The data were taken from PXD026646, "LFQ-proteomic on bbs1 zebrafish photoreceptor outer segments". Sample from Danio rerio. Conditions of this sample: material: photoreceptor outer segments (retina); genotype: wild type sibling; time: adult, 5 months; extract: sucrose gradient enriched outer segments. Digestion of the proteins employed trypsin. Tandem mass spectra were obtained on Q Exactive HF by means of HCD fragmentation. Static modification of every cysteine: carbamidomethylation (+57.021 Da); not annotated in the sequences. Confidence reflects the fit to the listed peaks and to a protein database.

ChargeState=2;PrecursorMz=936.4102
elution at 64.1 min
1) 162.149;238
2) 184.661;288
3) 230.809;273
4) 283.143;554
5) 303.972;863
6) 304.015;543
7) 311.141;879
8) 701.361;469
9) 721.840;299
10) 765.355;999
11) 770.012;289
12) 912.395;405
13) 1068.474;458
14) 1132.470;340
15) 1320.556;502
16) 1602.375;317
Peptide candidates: {"YFIQGMGYM[Oxidation]PSASM[Oxidation]TR": 0.90}
Mass error: +0.3 ppm; Explained intensity: 54%; Bonds covered: 5 of 15; Observed mass: 1870.806 Da
Fragment ions:
765.355: y7
912.395: y8
1132.470: y10
1320.556: y12
311.141: b2
701.361: y7-64
283.143: a2